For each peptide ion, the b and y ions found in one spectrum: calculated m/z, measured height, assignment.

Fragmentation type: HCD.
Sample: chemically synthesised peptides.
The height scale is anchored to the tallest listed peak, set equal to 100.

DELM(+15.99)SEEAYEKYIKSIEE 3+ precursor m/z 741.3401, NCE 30
148.060:28.0 y1
245.077:100.0 b2
277.103:10.0 y2
358.161:30.0 b3
390.187:2.0 y3
477.219:5.0 y4
505.196:8.0 b4
505.282:4.0 y8^2+
569.803:2.0 y9^2+
605.314:18.0 y5
651.335:5.0 y10^2+
686.853:5.0 y11^2+
718.398:8.0 y6
751.375:10.0 y12^2+
815.896:10.0 y13^2+
859.412:69.0 y14^2+
881.461:11.0 y7
932.930:37.0 y15^2+
989.472:19.0 y16^2+
1009.556:7.0 y8
1138.599:5.0 y9
1301.662:3.0 y10
1372.699:2.0 y11

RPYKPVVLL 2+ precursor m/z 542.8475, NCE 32
132.102:7.0 y1
245.186:54.0 y2
254.161:12.0 b2
321.690:10.0 b5^2+
344.254:3.0 y3
371.224:54.0 b6^2+
417.224:18.0 b3
420.758:100.0 b7^2+
477.300:66.0 b8^2+
540.376:4.0 y5
545.319:58.0 b4
642.372:3.0 b5
741.441:63.0 b6
840.509:73.0 b7
928.587:2.0 y8
953.593:7.0 b8

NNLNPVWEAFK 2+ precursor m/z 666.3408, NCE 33
147.113:7.0 y1
229.093:100.0 b2
294.181:8.0 y2
342.177:45.0 b3
365.218:13.0 y3
438.734:9.0 y7^2+
456.220:6.0 b4
494.261:15.0 y4
680.340:27.0 y5
779.409:6.0 y6
876.461:80.0 y7
990.504:32.0 y8
1103.588:13.0 y9

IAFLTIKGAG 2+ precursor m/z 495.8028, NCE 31
147.076:3.0 y2
185.128:86.0 b2
332.197:100.0 b3
403.742:3.0 y8^2+
445.281:28.0 b4
546.329:99.0 b5
659.413:49.0 b6
806.477:60.0 y8
877.514:33.0 y9

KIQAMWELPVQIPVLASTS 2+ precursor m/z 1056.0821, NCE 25
478.251:18.2 y5
572.323:9.1 b5
662.858:9.1 b11^2+
674.372:100.0 y7
719.400:18.2 b12^2+
758.402:9.1 b6
767.926:9.1 b13^2+
787.456:9.1 y8
817.460:13.6 b14^2+
874.002:31.8 b15^2+
887.444:22.7 b7
909.521:45.5 b16^2+
915.515:9.1 y9
953.037:9.1 b17^2+
1000.528:81.8 b8
1111.636:36.4 y11
1196.650:18.2 b10
1224.720:9.1 y12
1324.708:9.1 b11
1437.792:40.9 b12

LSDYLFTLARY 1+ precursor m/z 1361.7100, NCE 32
316.150:4.0 b3
338.182:4.0 y2
409.219:4.0 y3
479.214:16.0 b4
522.303:4.0 y4
592.298:5.0 b5
623.351:6.0 y5
739.366:4.0 b6
770.420:3.0 y6
840.414:6.0 b7
883.504:11.0 y7
953.498:4.0 b8
1046.567:100.0 y8
1161.594:5.0 y9
1180.636:14.0 b10

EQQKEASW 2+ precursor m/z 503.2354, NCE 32
205.097:100.0 y1
258.108:13.0 b2
292.129:58.0 y2
492.209:2.0 y4
620.304:28.0 y5
643.305:4.0 b5
714.342:8.0 b6
748.362:20.0 y6
801.374:7.0 b7

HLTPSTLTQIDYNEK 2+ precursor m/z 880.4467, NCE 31
147.113:5.0 y1
251.150:100.0 b2
276.155:5.0 y2
352.198:33.0 b3
390.198:7.0 y3
426.235:1.0 b8^2+
455.219:1.0 y7^2+
553.262:16.0 y4
668.289:15.0 y5
704.851:3.0 y12^2+
750.414:4.0 b7
755.375:4.0 y13^2+
781.373:10.0 y6
851.462:1.0 b8
909.431:5.0 y7
979.521:4.0 b9
1010.479:12.0 y8
1092.605:3.0 b10
1123.563:4.0 y9
1207.632:7.0 b11
1224.611:4.0 y10
1311.643:5.0 y11
1408.695:33.0 y12
1509.743:20.0 y13
1622.827:1.0 y14

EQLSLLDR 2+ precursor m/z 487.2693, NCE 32
175.119:27.0 y1
258.108:20.0 b2
290.146:17.0 y2
371.193:2.0 b3
403.230:42.0 y3
516.314:36.0 y4
603.346:100.0 y5
716.430:68.0 y6

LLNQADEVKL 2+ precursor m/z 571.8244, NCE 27
132.102:6.0 y1
227.175:31.0 b2
260.197:24.0 y2
341.218:8.0 b3
359.265:7.0 y3
458.740:14.0 y8^2+
469.277:4.0 b4
488.308:4.0 y4
506.277:3.0 b9^2+
515.282:10.0 y9^2+
540.314:4.0 b5
603.335:10.0 y5
655.341:2.0 b6
674.372:27.0 y6
784.384:4.0 b7
802.430:15.0 y7
883.452:7.0 b8
916.473:100.0 y8
1011.547:2.0 b9
1029.557:16.0 y9